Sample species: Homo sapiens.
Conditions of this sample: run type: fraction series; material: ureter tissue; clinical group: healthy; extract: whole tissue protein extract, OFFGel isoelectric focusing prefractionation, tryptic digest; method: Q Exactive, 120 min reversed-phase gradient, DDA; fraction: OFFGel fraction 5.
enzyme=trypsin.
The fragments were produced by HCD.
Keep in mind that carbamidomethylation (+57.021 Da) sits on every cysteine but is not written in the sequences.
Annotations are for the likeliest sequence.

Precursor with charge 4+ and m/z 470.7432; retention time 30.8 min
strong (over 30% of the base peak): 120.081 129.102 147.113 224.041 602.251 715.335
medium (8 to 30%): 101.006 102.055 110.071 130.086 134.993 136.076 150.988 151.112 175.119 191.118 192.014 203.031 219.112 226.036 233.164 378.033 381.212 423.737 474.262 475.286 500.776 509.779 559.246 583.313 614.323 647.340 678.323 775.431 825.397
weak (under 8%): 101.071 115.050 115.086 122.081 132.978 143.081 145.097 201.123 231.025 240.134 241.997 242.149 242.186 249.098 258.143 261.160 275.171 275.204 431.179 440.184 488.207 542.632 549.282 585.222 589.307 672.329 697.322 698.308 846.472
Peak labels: 102.06 (imm. E) | 115.05 (b1+) | 120.08 (imm. F) | 129.10 (y1-H2O+) | 130.09 (y1-NH3+) | 147.11 (y1+) | 191.12 (int(FA-CO)) | 219.11 (int(FA)) | 233.16 (int(IF-CO)) | 240.13 (int(KE-H2O)) | 258.14 (int(KE)) | 261.16 (int(IF)) | 275.20 (y2+) | 423.74 (y7++) | 474.26 (y8++) | 488.21 (int(SRDE)) | 500.78 (y9-H2O++) | 509.78 (y9++) | 583.31 (y10++) | 585.22 (b5-NH3+) | 589.31 (y15+++) | 602.25 (b5+) | 647.34 (y5+) | 697.32 (b6-H2O+) | 698.31 (b6-NH3+) | 715.34 (b6+) | 775.43 (y6+) | 846.47 (y7+)
Best hit: [+43.0058]-ASRDEIFATAKENEKK
Confidence: 0.99
PTMs: carbamylation on the N-terminus
Chemical formula: C79H130N24O29
Calculated mass: 1878.9436 Da
Explained intensity: 62%
Protein: Myosin-11 (MYH11, P35749)
Position in protein: 1666-1681